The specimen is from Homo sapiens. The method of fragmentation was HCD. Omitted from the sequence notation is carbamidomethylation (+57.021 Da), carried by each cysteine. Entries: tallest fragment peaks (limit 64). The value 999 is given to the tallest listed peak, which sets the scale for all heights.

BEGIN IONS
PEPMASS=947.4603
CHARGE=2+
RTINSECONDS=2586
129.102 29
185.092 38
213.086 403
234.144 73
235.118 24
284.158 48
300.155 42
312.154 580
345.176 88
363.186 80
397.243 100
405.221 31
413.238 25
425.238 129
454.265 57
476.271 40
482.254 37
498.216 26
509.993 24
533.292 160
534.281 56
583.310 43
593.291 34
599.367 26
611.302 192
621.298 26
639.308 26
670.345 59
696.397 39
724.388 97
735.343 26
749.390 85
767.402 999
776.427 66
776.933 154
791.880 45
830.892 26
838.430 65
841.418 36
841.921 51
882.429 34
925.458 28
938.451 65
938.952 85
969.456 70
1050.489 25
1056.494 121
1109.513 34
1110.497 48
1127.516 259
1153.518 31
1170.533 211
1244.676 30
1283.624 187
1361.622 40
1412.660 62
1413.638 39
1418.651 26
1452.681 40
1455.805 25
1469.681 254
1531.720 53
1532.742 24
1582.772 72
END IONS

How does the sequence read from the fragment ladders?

The precursor, m/z 947.4603 with charge state 2+, has neutral mass 1892.906 Da.

y-ion ladder, read starting at the C-terminus, from H2O plus a proton (19.018):
y2 234.144: +215.126 = a gap (could be K + S, in either order)
y3 363.186: +129.042 = E
y4 476.271: +113.085 = L/I
y5 533.292: +57.021 = G
y6 670.345: +137.053 = H
y7 767.402: +97.057 = P
y8 882.429: +115.027 = D
y9 969.456: +87.027 = S
y10 1056.494: +87.038 = S
y11 1170.533: +114.039 = N
y12 1283.624: +113.091 = L/I
y13 1412.660: +129.036 = E
y14 1469.681: +57.021 = G
y15 1582.772: +113.091 = L/I
MH+ exceeds the last y ion by 311.14, corresponding to a gap that this step does not resolve

b ladder, read from the N-terminal end, beginning with a proton (1.007):
b2 213.086: +212.079 = a gap (could be D + P, in either order)
b3 312.154: +99.068 = V
b4 425.238: +113.084 = L/I
b5 482.254: +57.016 = G
b6 611.302: +129.048 = E
b7 724.388: +113.086 = L/I
b8 838.430: +114.042 = N
b9 925.458: +87.028 = S
b11 1127.516: +202.058 = a gap (could be A + M, or D + S, in either order)
b13 1361.622: +234.106 = a gap (could be A + Y, or F + S, or H + P, in either order)
b14 1418.651: +57.029 = G
b15 1531.720: +113.069 = L/I
MH+ minus water minus the last b ion: 344.18 = a gap that this step does not resolve

From these steps alone: <212.079>VLGELNSSDPHGLE<215.126>. Any L could be I.

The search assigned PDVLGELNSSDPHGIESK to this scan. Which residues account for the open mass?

PD accounts for the 212.079 gap (calc. 212.080).
SK accounts for the 215.126 gap (calc. 215.127).
The peptide's calculated mass is 1892.912 Da.

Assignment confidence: 99%
Assigned peaks: 234.144 is y2, 363.186 is y3, 476.271 is y4, 533.292 is y5, 670.345 is y6, 767.402 is y7, 882.429 is y8, 969.456 is y9, 1056.494 is y10, 1170.533 is y11, 1283.624 is y12, 1412.660 is y13, 1469.681 is y14, 735.343 is y14^2+, 1582.772 is y15, 791.880 is y15^2+, 841.418 is y16^2+, 213.086 is b2, 312.154 is b3, 425.238 is b4, 482.254 is b5, 611.302 is b6, 724.388 is b7, 838.430 is b8, 925.458 is b9, 1127.516 is b11, 1361.622 is b13, 1418.651 is b14, 1531.720 is b15, 830.892 is b16^2+, 129.102 is y1-H2O, 345.176 is y3-H2O, 749.390 is y7-H2O, 1153.518 is y11-NH3, 593.291 is b6-H2O, 1109.513 is b11-H2O, 1110.497 is b11-NH3, 185.092 is a2, 284.158 is a3, 397.243 is a4, 454.265 is a5, 583.310 is a6, 938.451 is parent-H2O^2+, 938.952 is parent-NH3^2+, 235.118 is int PH, 300.155 is int LGE, 405.221 is int PHGI, 413.238 is int LGEL, 621.298 is int PHGIES, 841.921 is y16^2+ isotope